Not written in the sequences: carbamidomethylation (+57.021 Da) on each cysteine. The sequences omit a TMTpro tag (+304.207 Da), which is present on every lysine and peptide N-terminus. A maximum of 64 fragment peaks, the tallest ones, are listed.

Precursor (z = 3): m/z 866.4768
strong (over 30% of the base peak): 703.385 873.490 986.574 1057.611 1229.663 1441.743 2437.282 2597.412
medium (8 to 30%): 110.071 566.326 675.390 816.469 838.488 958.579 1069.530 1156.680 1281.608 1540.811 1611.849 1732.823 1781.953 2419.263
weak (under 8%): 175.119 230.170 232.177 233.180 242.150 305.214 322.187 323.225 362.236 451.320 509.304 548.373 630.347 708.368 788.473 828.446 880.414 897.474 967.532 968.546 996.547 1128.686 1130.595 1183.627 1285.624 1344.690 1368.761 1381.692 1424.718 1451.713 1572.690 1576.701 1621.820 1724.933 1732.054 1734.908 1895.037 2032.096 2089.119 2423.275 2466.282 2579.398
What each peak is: 175.12 -> y1 | 838.49 -> y4 | 967.53 -> y5 | 1130.60 -> y6 | 1229.66 -> y7 | 1344.69 -> y8 | 1441.74 -> y9 | 1540.81 -> y10 | 1611.85 -> y11 | 1724.93 -> y12 | 1781.95 -> y13 | 1895.04 -> y14 | 2032.10 -> y15 | 2089.12 -> y16 | 362.24 -> b1 | 509.30 -> b2 | 566.33 -> b3 | 703.39 -> b4 | 816.47 -> b5 | 873.49 -> b6 | 986.57 -> b7 | 1057.61 -> b8 | 1156.68 -> b9 | 1368.76 -> b11 | 1424.72 -> y9-NH3 | 675.39 -> a4 | 788.47 -> a5 | 958.58 -> a7 | 1128.69 -> a9 | 2597.41 -> prec | 242.15 -> internal GIA | 110.07 -> imm. H | 305.21 -> intact tag
Ranking:
#1 GFGHIGIAVPDVYEACKR, very strong, 99%
Monoisotopic mass: 2596.4081 Da
Precursor error: +0.2 ppm
Bond coverage: 15 of 17
Protein match: Lactoylglutathione lyase (Glo1, Q6P7Q4)
Observed mass: 2596.409 Da
Order not fixed by the main ion series: A15-K17

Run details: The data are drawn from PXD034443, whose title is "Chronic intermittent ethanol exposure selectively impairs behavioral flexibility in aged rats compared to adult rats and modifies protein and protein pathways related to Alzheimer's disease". The biological material was derived from Rattus norvegicus. Conditions of this sample: material: hippocampus; time: aged (70 weeks old at start); tmt mix: ethanol gavage and water gavage rats; fraction: 12. The protein sample was treated with trypsin for digestion. Analysis was carried out on Q Exactive HF.